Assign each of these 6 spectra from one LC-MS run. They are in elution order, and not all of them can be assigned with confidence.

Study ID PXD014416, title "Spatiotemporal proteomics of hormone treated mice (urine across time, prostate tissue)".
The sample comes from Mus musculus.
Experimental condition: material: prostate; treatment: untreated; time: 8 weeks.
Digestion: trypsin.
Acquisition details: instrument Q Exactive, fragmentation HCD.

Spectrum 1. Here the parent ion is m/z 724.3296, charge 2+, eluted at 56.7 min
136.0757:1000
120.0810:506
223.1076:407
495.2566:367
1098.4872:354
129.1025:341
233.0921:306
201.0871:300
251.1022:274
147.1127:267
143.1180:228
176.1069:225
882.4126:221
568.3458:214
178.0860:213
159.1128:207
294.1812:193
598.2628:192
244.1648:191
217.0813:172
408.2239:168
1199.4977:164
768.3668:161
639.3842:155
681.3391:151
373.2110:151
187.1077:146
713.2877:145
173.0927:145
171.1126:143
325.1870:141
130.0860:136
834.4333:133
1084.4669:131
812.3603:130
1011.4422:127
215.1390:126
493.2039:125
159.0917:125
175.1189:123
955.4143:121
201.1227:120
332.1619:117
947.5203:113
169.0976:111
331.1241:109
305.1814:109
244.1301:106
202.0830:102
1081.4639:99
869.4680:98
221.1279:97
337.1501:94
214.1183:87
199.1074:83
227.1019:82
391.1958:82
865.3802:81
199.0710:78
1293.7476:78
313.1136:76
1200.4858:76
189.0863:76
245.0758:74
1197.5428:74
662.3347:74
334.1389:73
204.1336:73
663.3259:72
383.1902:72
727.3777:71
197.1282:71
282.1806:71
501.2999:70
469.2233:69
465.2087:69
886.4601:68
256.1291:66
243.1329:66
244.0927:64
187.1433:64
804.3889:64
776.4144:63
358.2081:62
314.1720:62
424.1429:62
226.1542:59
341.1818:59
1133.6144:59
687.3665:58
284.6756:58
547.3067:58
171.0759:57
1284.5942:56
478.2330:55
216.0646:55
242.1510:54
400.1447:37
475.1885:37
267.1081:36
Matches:
#1 YSVSENSWSNFK, almost certain, 99%
Protein: Seminal vesicle secretory protein 5 (Svs5, P30933)
Neutral mass: 1446.645 Da
Assignments: 120.0810 = imm. F; 129.1025 = y1-H2O+; 130.0860 = y1-NH3+; 136.0757 = imm. Y; 147.1127 = y1+; 159.0917 = imm. W; 223.1076 = a2+; 233.0921 = b2-H2O+; 251.1022 = b2+; 294.1812 = y2+; 313.1136 = internal SEN-H2O; 331.1241 = internal SEN; 332.1619 = b3-H2O+; 391.1958 = y3-NH3+; 408.2239 = y3+; 478.2330 = y4-NH3+; 495.2566 = y4+; 663.3259 = y5-H2O+; 681.3391 = y5+; 768.3668 = y6+; 865.3802 = y7-NH3+; 882.4126 = y7+; 1011.4422 = y8+; 1081.4639 = y9-NH3+; 1098.4872 = y9+; 1197.5428 = y10+; 1284.5942 = y11+

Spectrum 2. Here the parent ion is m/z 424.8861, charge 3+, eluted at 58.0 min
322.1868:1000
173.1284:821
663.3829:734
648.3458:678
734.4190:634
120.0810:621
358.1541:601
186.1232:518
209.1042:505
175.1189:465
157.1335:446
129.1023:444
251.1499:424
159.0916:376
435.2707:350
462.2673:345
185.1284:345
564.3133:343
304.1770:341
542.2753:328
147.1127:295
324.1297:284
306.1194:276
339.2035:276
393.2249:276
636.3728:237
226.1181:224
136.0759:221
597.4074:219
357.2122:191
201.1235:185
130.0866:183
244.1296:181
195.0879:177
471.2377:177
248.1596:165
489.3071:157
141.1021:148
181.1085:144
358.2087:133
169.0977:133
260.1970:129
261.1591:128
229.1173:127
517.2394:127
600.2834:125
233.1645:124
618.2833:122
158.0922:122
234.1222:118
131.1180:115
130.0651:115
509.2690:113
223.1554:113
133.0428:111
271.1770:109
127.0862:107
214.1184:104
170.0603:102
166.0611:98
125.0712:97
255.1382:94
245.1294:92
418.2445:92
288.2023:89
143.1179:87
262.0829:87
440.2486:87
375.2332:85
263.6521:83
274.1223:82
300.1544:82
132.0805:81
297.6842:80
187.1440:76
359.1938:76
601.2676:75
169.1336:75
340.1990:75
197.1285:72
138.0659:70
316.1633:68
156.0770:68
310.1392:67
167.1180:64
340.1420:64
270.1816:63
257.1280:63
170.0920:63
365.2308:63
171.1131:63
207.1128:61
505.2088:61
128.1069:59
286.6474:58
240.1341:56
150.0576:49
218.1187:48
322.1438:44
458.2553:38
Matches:
#1 DKLC(cam)TLALHAM, highly likely, 90%
Protein: Renin-1 (Ren1, P06281)
Neutral mass: 1271.636 Da
Assignments: 133.0428 = imm. C(cam); 150.0576 = y1+; 226.1181 = b2-H2O+; 244.1296 = b2+; 339.2035 = b3-H2O+; 340.1420 = y3-H2O+; 357.2122 = b3+; 358.1541 = y3+; 458.2553 = b8++; 471.2377 = y4+; 517.2394 = b4+; 542.2753 = y5+; 600.2834 = b5-H2O+; 601.2676 = b5-NH3+; 618.2833 = b5+

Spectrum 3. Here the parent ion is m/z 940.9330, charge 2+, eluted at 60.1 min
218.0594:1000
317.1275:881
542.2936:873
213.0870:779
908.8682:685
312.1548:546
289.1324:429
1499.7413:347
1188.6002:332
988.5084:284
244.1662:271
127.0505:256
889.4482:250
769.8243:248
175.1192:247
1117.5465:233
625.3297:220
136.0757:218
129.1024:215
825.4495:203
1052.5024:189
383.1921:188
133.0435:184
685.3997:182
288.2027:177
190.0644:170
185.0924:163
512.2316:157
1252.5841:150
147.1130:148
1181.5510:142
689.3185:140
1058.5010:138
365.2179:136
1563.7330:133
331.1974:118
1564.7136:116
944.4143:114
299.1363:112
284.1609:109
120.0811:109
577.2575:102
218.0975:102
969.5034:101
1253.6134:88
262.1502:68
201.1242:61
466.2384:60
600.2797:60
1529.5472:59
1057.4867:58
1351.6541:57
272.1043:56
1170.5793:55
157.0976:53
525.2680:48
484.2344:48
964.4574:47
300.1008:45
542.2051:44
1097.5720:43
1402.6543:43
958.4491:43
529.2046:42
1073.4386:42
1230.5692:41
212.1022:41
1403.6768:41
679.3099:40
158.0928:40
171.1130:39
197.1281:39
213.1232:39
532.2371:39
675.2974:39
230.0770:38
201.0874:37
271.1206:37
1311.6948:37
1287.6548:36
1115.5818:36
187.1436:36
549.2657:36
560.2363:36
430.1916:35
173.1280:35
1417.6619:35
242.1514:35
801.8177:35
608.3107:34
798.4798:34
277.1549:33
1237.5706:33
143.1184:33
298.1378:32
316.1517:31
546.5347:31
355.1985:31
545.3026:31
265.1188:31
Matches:
#1 C(cam)GVPDVAEYSLM(ox)PNSPK isolated at M+1, almost certain, 99%
Protein: Matrilysin (Mmp7, Q10738)
Neutral mass: 1879.851 Da (M+1 peak)
Assignments: 129.1024 = y1-H2O+; 133.0435 = a1+; 136.0757 = imm. Y; 147.1130 = y1+; 190.0644 = a2+; 218.0594 = b2+; 244.1662 = y2+; 289.1324 = a3+; 299.1363 = internal PNS; 312.1548 = internal VPD; 317.1275 = b3+; 331.1974 = y3+; 383.1921 = internal PDVA; 512.2316 = internal PDVAE; 525.2680 = y5-NH3+; 529.2046 = b5+; 542.2936 = y5+; 625.3297 = y6-CH4SO+; 675.2974 = internal PDVAEY; 825.4495 = y8-CH4SO+; 889.4482 = y8+; 988.5084 = y9-CH4SO+; 1052.5024 = y9+; 1117.5465 = y10-CH4SO+; 1181.5510 = y10+; 1252.5841 = y11+; 1287.6548 = y12-CH4SO+; 1351.6541 = y12+; 1499.7413 = y14-CH4SO+; 1563.7330 = y14+

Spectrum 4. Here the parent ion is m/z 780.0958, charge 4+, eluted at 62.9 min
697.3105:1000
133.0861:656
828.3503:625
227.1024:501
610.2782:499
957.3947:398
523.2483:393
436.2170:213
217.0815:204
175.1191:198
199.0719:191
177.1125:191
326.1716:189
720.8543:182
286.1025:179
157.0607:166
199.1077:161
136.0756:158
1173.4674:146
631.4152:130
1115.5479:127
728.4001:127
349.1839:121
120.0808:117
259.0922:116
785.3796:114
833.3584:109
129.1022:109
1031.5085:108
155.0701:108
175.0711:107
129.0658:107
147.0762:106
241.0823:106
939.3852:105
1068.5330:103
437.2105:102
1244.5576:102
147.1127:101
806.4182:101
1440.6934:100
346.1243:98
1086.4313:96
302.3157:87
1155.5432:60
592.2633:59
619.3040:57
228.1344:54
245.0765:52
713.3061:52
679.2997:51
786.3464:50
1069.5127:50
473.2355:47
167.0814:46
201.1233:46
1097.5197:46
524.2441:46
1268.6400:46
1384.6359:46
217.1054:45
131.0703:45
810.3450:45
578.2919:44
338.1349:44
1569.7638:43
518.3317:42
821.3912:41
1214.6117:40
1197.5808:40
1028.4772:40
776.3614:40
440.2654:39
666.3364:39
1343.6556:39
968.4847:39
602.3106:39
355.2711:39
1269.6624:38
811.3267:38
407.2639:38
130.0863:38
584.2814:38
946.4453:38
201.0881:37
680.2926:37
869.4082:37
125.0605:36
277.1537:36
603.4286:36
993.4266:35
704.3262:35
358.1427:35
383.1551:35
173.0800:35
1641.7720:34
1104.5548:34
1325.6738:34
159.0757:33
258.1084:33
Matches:
#1 SSEPEVFVRPQDSIGDEASEEMSSSSSSR isolated at M+1, almost certain, 99%
Protein: Seminal vesicle secretory protein 4 (Svs4, P18419)
Neutral mass: 3116.354 Da (M+1 peak)
Assignments: 120.0808 = imm. F; 147.0762 = a2+; 157.0607 = b2-H2O+; 159.0757 = internal AS; 175.0711 = b2+; 175.1191 = y1+; 199.0719 = internal SE-H2O; 199.1077 = internal EP-CO; 201.0881 = internal EA; 201.1233 = internal SI; 217.0815 = internal SE; 227.1024 = internal EP; 241.0823 = internal EE-H2O; 245.0765 = internal DE; 259.0922 = internal EE; 286.1025 = b3-H2O+; 326.1716 = internal PEV; 346.1243 = internal SEE; 349.1839 = y3+; 383.1551 = b4-H2O+; 436.2170 = y4+; 523.2483 = y5+; 592.2633 = y6-H2O+; 610.2782 = y6+; 679.2997 = y7-H2O+; 680.2926 = y7-NH3+; 697.3105 = y7+; 810.3450 = y8-H2O+; 811.3267 = y8-NH3+; 828.3503 = y8+; 939.3852 = y9-H2O+; 957.3947 = y9+; 1031.5085 = b9+; 1086.4313 = y10+; 1173.4674 = y11+; 1244.5576 = y23++

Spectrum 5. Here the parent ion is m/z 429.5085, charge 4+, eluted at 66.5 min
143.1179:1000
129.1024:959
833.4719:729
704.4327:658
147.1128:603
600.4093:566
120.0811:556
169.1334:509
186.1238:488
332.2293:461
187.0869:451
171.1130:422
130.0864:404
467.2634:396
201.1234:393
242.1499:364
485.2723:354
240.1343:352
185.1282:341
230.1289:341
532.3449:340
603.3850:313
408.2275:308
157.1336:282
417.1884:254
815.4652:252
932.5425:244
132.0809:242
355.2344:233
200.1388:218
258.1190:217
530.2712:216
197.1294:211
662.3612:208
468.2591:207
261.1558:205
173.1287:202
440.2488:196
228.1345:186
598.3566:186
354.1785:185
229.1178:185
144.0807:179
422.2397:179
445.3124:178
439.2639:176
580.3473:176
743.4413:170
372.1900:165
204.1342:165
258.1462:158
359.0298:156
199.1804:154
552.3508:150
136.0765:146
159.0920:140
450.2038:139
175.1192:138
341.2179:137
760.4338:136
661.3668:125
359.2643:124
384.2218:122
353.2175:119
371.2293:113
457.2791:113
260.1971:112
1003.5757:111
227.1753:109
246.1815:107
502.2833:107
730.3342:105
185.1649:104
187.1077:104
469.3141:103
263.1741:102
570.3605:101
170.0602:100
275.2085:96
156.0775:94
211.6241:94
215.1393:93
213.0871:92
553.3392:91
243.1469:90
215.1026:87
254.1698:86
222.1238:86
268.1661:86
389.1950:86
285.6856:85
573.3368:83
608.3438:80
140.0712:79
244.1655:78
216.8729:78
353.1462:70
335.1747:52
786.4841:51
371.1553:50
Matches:
#1 EKNILIAVETASLGKK isolated at M+1, about even, 50%
#2 EKNILIAVETASIGKK isolated at M+1, about even, 50%
The sequence fits with Ile and with Leu.
Neutral mass: 1714.005 Da (M+1 peak)
Assignments (first sequence): 129.1024 = y1-H2O+; 130.0864 = y1-NH3+; 147.1128 = y1+; 240.1343 = b2-H2O+; 258.1462 = b2+; 275.2085 = y2+; 332.2293 = y3+; 341.2179 = internal NIL; 354.1785 = b3-H2O+; 372.1900 = b3+; 445.3124 = y4+; 457.2791 = a4+; 467.2634 = b4-H2O+; 469.3141 = internal KNIL; 485.2723 = b4+; 532.3449 = y5+; 570.3605 = a5+; 580.3473 = b5-H2O+; 598.3566 = b5+; 603.3850 = y6+; 704.4327 = y7+; 815.4652 = y8-H2O+; 833.4719 = y8+; 932.5425 = y9+; 1003.5757 = y10+

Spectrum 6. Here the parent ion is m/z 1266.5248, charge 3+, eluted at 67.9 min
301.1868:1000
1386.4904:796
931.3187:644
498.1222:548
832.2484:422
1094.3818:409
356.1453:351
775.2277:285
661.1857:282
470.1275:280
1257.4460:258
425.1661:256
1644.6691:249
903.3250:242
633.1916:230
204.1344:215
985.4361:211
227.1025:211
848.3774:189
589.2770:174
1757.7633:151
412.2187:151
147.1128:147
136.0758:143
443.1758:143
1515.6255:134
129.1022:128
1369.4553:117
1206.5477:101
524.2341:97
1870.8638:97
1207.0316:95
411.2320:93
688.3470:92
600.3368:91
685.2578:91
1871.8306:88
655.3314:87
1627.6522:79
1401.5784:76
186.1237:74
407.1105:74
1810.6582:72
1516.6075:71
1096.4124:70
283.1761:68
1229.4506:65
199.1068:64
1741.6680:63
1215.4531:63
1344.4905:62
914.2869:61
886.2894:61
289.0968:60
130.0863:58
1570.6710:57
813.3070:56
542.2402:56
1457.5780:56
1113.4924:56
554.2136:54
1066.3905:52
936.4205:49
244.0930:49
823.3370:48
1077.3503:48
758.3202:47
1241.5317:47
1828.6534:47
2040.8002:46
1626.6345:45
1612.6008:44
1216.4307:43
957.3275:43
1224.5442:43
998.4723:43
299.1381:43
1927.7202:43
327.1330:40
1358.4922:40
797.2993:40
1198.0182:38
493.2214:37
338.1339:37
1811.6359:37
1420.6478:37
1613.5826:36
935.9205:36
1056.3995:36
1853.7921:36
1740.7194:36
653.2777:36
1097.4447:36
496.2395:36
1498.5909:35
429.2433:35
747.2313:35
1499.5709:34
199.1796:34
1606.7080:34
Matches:
#1 C(pyrocam)GC(cam)HYNGVYYEPEESVLIENC(cam)QQHC(cam)VC(cam)QPGK, more likely than not, 70%
#2 something unlisted, less likely, 30%
Neutral mass: 3796.553 Da
Assignments: 129.1022 = y1-H2O+; 130.0863 = y1-NH3+; 136.0758 = imm. Y; 147.1128 = y1+; 186.1237 = y2-H2O+; 199.1068 = internal EP-CO; 204.1344 = y2+; 227.1025 = internal EP; 244.0930 = internal EN; 283.1761 = y3-H2O+; 289.0968 = internal C(cam)Q; 299.1381 = internal YY-CO; 301.1868 = y3+; 327.1330 = internal YY; 338.1339 = internal EPE-H2O; 356.1453 = internal EPE; 411.2320 = y4-H2O+; 412.2187 = y4-NH3+; 429.2433 = y4+; 443.1758 = internal PEES; 470.1275 = a4+; 493.2214 = y8++; 498.1222 = b4+; 554.2136 = internal C(cam)QQH; 589.2770 = y5+; 633.1916 = a5+; 655.3314 = internal PEESVL; 661.1857 = b5+; 688.3470 = y6+; 747.2313 = a6+; 758.3202 = y12++; 775.2277 = b6+; 832.2484 = b7+; 848.3774 = y7+; 903.3250 = a8+; 914.2869 = b8-NH3+; 931.3187 = b8+; 935.9205 = y15++; 936.4205 = y15++ M+1; 985.4361 = y8+; 1066.3905 = a9+; 1077.3503 = b9-NH3+; 1094.3818 = b9+; 1113.4924 = y9+; 1198.0182 = y20-NH3++; 1206.5477 = y20++; 1229.4506 = a10+; 1257.4460 = b10+; 1358.4922 = a11+; 1369.4553 = b11-NH3+; 1386.4904 = b11+; 1401.5784 = y11+; 1498.5909 = y12-NH3+; 1515.6255 = y12+; 1612.6008 = b13+; 1627.6522 = y13-NH3+; 1644.6691 = y13+; 1740.7194 = y14-NH3+; 1757.7633 = y14+; 1810.6582 = b15-H2O+; 1811.6359 = b15-NH3+; 1828.6534 = b15+; 1853.7921 = y15-NH3+; 1927.7202 = b16+; 2040.8002 = b17+